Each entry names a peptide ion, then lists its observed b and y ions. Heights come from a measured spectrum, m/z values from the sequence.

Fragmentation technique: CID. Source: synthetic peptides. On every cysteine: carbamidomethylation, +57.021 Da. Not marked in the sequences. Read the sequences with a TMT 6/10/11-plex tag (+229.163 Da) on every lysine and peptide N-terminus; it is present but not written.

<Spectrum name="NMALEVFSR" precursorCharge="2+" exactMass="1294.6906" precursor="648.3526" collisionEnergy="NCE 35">
<productMz>1121.586 1034.554 952.492 887.486 821.452 788.417 750.414 659.375 637.330 546.291 508.288 475.254 409.219 344.213 262.151</productMz>
<ab>12 17 25 50 28 100 15 22 8 29 65 21 6 23 3</ab>
<annotation>"b8" "b7" "y8" "b6" "y7" "b5" "y6" "b4" "y5" "b3" "y4" "b2" "y3" "b1" "y2"</annotation>
</Spectrum>

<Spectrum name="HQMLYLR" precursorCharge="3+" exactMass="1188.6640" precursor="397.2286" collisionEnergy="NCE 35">
<productMz>823.449 739.412 695.391 626.328 564.350 508.283 495.288 451.741 451.266 412.228 370.210 367.229 348.199 313.668 288.203 282.679 248.147 226.137 184.118 175.119</productMz>
<ab>2 2 25 17 97 2 40 27 100 10 35 86 6 68 24 6 96 1 10 8</ab>
<annotation>"y6" "b4" "y5" "b3" "y4" "b6++" "b2" "b5++" "y3" "y6++" "b4++" "b1" "y5++" "b3++" "y2" "y4++" "b2++" "y3++" "b1++" "y1"</annotation>
</Spectrum>

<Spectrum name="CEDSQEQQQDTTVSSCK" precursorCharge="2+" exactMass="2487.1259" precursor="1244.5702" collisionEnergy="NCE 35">
<productMz>1969.897 1952.834 1865.802 1854.870 1778.770 1767.838 1679.702 1639.780 1578.654 1510.737 1477.606 1382.678 1362.579 1254.620 1234.521 1126.561 1106.462 1011.534 978.404 910.487 849.361 809.439 721.302 710.370 634.270 623.338 536.306 519.243 390.201 376.276</productMz>
<ab>6 4 6 40 18 3 8 12 10 15 75 17 19 10 3 35 34 100 44 24 25 20 10 68 82 17 13 11 5 5</ab>
<annotation>"y15" "b15" "b14" "y14" "b13" "y13" "b12" "y12" "b11" "y11" "b10" "y10" "b9" "y9" "b8" "y8" "b7" "y7" "b6" "y6" "b5" "y5" "b4" "y4" "b3" "y3" "y2" "b2" "b1" "y1"</annotation>
</Spectrum>

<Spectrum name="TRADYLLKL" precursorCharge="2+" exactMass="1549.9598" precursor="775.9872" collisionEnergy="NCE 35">
<productMz>1220.756 1064.655 1062.615 993.618 949.530 878.591 836.446 715.528 710.440 673.383 610.882 602.444 558.356 532.831 531.811 489.360 487.319 331.218</productMz>
<ab>1 12 9 6 5 100 4 8 85 97 6 15 5 11 7 15 9 3</ab>
<annotation>"y8" "y7" "b7" "y6" "b6" "y5" "b5" "y4" "b8++" "b4" "y8++" "y3" "b3" "y7++" "b7++" "y2" "b2" "b1"</annotation>
</Spectrum>

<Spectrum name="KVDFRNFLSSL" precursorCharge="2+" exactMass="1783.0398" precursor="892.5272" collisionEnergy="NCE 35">
<productMz>1197.626 1098.558 983.531 948.592 836.462 826.980 801.523 783.464 739.948 686.497 683.406 609.872 587.428 552.850</productMz>
<ab>3 3 94 2 12 11 100 5 9 3 4 3 9 2</ab>
<annotation>"y10" "y9" "y8" "b4" "y7" "b10++" "b3" "b9++" "b8++" "b2" "b7++" "b6++" "b1" "b5++"</annotation>
</Spectrum>

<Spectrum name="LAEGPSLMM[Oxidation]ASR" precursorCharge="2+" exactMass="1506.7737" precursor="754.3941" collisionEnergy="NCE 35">
<productMz>1333.669 1246.637 1175.600 1165.534 1094.497 1028.565 965.454 908.433 897.524 811.380 784.440 724.348 697.408 611.264 600.355 547.752 543.334 480.223 414.291 343.254 333.188</productMz>
<ab>12 5 7 39 22 23 76 19 20 3 11 23 2 9 28 5 100 2 38 45 3</ab>
<annotation>"b11" "b10" "b9" "y11" "y10" "b8" "y9" "y8" "b7" "y7" "b6" "y6" "b5" "y5" "b4" "y10++" "b3" "y4" "b2" "b1" "y3"</annotation>
</Spectrum>

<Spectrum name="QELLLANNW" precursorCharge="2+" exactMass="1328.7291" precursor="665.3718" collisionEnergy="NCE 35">
<productMz>1125.646 1011.604 972.515 897.561 843.472 826.524 730.388 713.440 617.304 600.355 504.220 487.271 433.183 358.229 319.140 205.097</productMz>
<ab>17 32 1 80 4 100 11 67 34 33 32 18 26 2 13 3</ab>
<annotation>"b8" "b7" "y8" "b6" "y7" "b5" "y6" "b4" "y5" "b3" "y4" "b2" "y3" "b1" "y2" "y1"</annotation>
</Spectrum>

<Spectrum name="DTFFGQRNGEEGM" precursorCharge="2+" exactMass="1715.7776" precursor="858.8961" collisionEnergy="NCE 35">
<productMz>1381.670 1372.595 1271.547 1195.606 1124.479 1081.563 977.411 925.462 920.389 797.403 792.331 784.371 755.860 740.382 691.339 636.229 626.817 598.307 593.313 541.285 522.186 446.245 345.197</productMz>
<ab>1 47 14 1 23 5 26 19 3 12 10 36 100 29 71 5 10 10 23 14 1 10 30</ab>
<annotation>"b10" "y12" "y11" "b8" "y10" "b7" "y9" "b6" "y8" "b5" "y7" "b12++" "b11++" "b4" "b10++" "y6" "b9++" "b8++" "b3" "b7++" "y5" "b2" "b1"</annotation>
</Spectrum>

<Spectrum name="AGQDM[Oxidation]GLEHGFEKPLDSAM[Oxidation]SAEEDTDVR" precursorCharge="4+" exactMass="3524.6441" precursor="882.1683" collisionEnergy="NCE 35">
<productMz>1326.548 1304.605 1253.111 1240.084 1239.516 1171.555 1168.479 1143.044 1117.851 1100.559 1084.829 1075.822 1069.510 1047.498 1046.486 1043.046 1021.443 1014.129 1012.804 1004.988 975.786 974.461 937.977 934.411 931.447 918.455 907.767 888.433 870.073 864.754 863.374 835.743 827.058 826.359 805.371 786.732 781.372 763.052 759.348 734.332 713.342 695.700 694.827 625.654 621.293 605.289 601.314 592.782 490.262 274.187</productMz>
<ab>14 6 3 6 6 33 6 11 6 14 100 6 11 14 3 6 11 3 19 6 31 11 14 8 14 3 3 3 3 8 17 14 19 6 11 8 8 8 17 72 14 8 6 14 11 6 25 14 8 25</ab>
<annotation>"y12" "y21++" "b19++" "y20++" "y11" "y19++" "y10" "y18++" "b27+++" "b16++" "b26+++" "y27+++" "y17++" "b8" "b25+++" "b15++" "y9" "y25+++" "b24+++" "y16++" "y24+++" "b23+++" "b13++" "y8" "b22+++" "b7" "y22+++" "b21+++" "y21+++" "b20+++" "y7" "b19+++" "y20+++" "y15++" "b6" "b18+++" "y19+++" "b17+++" "b12++" "y6" "y17+++" "b15+++" "b11++" "b13+++" "b10++" "y5" "b4" "b9++" "y4" "y2"</annotation>
</Spectrum>

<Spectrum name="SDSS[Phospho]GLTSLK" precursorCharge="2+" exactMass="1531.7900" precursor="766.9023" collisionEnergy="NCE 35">
<productMz>1216.602 1157.529 1101.575 1044.445 1014.543 856.365 847.545 790.524 743.281 686.260 677.440 608.805 576.392 519.261 489.360 432.229 376.276 317.202</productMz>
<ab>2 4 24 2 4 28 100 8 6 18 53 1 32 10 22 80 48 6</ab>
<annotation>"y9" "b9" "y8" "b8" "y7" "b6" "y6" "y5" "b5" "b4" "y4" "y9++" "y3" "b3" "y2" "b2" "y1" "b1"</annotation>
</Spectrum>

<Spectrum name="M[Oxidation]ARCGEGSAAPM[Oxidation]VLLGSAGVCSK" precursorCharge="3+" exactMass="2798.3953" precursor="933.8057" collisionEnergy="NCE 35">
<productMz>1862.912 1849.971 1692.807 1579.723 1563.844 1480.654 1466.791 1319.755 1236.566 1220.687 1212.571 1212.106 1176.587 1169.055 1165.529 1107.603 1098.537 1094.492 1089.039 1039.505 1018.521 1010.994 1007.460 994.519 990.011 975.476 950.439 937.497 903.449 896.979 853.463 850.465 846.907 821.396 790.365 782.425 779.428 764.375 740.831 733.899 722.407 667.313 660.381 623.338 618.787 610.847 604.344 583.268 554.305 547.750 497.763 475.723 469.252 463.308 448.243 377.206 376.276</productMz>
<ab>1 3 2 3 6 2 2 6 45 22 14 4 4 8 8 44 3 3 53 28 36 33 25 100 2 18 6 20 100 18 2 36 49 2 39 46 89 6 22 2 18 2 3 59 20 2 2 5 2 1 3 8 1 16 2 5 15</ab>
<annotation>"b16" "y17" "b14" "b13" "y13" "b12" "y12" "y11" "b10" "y10" "b22++" "y22++" "y21++" "b21++" "b9" "y9" "y20++" "b8" "b20++" "b19++" "y19++" "b18++" "b7" "y8" "y18++" "b17++" "b6" "y7" "b15++" "y16++" "y15++" "y6" "b14++" "b5" "b13++" "y13++" "y5" "b4" "b12++" "y12++" "y4" "b11++" "y11++" "y3" "b10++" "y10++" "b3" "b9++" "y9++" "b8++" "y8++" "b6++" "y7++" "y2" "b2" "b1" "y1"</annotation>
</Spectrum>

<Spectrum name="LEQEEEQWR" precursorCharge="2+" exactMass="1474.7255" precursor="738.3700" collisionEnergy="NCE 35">
<productMz>1301.621 1133.486 1115.542 1004.443 987.483 876.385 858.441 747.342 618.299 600.355 489.257 472.297 361.198 343.254</productMz>
<ab>23 49 85 48 100 16 93 35 65 30 51 58 8 31</ab>
<annotation>"b8" "y8" "b7" "y7" "b6" "y6" "b5" "y5" "y4" "b3" "y3" "b2" "y2" "b1"</annotation>
</Spectrum>

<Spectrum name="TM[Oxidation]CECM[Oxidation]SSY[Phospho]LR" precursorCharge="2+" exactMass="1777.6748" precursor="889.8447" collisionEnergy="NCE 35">
<productMz>1604.570 1491.486 1448.471 1301.436 1248.457 1161.425 1141.405 1074.393 1012.363 927.357 852.332 767.327 724.739 705.297 651.222 638.284 618.265 531.233 506.685 478.253 331.218 288.203</productMz>
<ab>34 10 13 18 12 21 8 30 27 29 28 100 4 55 2 16 25 19 1 17 28 7</ab>
<annotation>"b10" "b9" "y10" "y9" "b8" "b7" "y8" "b6" "y7" "b5" "y6" "b4" "y10++" "y5" "y9++" "b3" "y4" "y3" "y7++" "b2" "b1" "y2"</annotation>
</Spectrum>